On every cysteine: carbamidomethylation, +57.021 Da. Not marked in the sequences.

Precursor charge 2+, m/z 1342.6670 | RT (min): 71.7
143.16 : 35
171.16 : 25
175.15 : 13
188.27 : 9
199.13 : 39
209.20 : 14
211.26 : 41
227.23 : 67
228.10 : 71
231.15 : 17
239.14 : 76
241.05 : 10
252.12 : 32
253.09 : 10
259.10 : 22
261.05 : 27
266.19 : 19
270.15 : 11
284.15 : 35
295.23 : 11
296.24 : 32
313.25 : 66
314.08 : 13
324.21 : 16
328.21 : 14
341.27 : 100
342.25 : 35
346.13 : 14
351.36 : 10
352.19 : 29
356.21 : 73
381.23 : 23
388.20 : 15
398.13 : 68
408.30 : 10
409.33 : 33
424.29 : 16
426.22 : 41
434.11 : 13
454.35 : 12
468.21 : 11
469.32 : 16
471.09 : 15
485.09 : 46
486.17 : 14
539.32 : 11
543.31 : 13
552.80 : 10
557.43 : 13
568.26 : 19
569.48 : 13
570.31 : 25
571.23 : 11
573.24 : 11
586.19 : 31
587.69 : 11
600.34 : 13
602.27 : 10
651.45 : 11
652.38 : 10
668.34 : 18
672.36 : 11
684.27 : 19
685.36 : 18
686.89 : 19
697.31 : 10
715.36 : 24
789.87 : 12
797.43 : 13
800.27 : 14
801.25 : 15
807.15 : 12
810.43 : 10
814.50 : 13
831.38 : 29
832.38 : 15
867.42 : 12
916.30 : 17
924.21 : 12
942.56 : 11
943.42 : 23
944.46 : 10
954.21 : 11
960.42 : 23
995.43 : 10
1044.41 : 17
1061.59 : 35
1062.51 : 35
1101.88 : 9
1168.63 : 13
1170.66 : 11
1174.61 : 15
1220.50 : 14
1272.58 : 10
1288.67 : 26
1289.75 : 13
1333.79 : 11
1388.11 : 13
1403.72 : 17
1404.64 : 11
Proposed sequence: GLLGLPEEETELDNLTEFNTAHNK
Conf.: high, 90%
Theoretical neutral mass: 2683.2977 Da; Precursor mass error: +8.1 ppm; Matched intensity: 35%; Bonds covered: 16 of 23; Neutral mass: 2683.319 Da
Fragment ions: 143.16 -> a2, 171.16 -> b2, 261.05 -> y2, 266.19 -> b3-H2O, 284.15 -> b3, 313.25 -> a4, 341.27 -> b4, 381.23 -> y3-NH3, 398.13 -> y3, 426.22 -> a5, 454.35 -> b5, 469.32 -> y4, 570.31 -> y5, 571.23 -> y5 isotope, 684.27 -> y6, 831.38 -> y7, 832.38 -> y7 isotope, 943.42 -> y8-NH3, 944.46 -> y8-NH3 isotope, 960.42 -> y8, 1061.59 -> y9, 1168.63 -> b11, 1174.61 -> y10, 1288.67 -> y11, 1289.75 -> y11 isotope, 1333.79 -> p-H2O++, 1403.72 -> y12, 1404.64 -> y12 isotope

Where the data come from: Taxon: Homo sapiens. Recorded for this sample: run type: fraction series; strain: HCCLM3; material: cultured cells; health: hepatocellular carcinoma; medium: DMEM with 10% fetal bovine serum; extract: whole-cell lysate tryptic peptides, high-pH reversed-phase fractionated; fraction: 3. Cleaved with trypsin. How were the spectra acquired? On Q Exactive HF, using HCD. Fragments were measured at unit resolution, so match them within 0.5 m/z.